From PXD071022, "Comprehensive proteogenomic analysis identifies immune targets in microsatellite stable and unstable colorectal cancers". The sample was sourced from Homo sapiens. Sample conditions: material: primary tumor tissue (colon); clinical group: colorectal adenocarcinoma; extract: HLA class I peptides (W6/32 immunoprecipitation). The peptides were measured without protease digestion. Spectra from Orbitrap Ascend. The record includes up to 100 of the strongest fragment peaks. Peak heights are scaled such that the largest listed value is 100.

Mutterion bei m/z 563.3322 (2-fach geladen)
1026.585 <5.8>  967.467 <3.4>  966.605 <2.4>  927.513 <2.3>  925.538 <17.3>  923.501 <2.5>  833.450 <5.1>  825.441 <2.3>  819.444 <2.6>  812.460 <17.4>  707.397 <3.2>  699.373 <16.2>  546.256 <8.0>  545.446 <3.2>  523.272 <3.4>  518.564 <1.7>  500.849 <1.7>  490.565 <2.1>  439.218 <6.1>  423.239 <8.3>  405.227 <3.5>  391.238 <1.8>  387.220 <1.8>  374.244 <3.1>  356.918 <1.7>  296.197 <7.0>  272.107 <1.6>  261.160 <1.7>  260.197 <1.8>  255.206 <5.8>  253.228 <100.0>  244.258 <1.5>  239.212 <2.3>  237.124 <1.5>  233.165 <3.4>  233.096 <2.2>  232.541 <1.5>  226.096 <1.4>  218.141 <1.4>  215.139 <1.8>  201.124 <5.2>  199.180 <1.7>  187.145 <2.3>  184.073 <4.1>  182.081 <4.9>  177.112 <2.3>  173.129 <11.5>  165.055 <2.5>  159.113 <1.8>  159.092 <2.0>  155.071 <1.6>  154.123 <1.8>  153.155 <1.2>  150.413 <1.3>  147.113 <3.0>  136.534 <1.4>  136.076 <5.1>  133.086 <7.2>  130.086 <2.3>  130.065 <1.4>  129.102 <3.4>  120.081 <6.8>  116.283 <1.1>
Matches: {"VTIIFIYEK": "99%"}
PTMs: none
Calculated monoisotopic mass: 1124.6481 Da
Bond coverage: 6 of 8
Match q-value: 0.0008
Protein match: Basigin (BSG, P35613)
Residues: 339-347
Taxon: Homo sapiens
Assignments: 120.081: imm F | 129.102: y1-H2O | 130.086: y1-NH3 | 136.076: imm Y | 147.113: y1 | 173.129: a2 | 201.124: b2 | 296.197: b3-H2O | 374.244: IIF internal | 439.218: y3 | 699.373: y5 | 812.460: y6 | 925.538: y7 | 1026.585: y8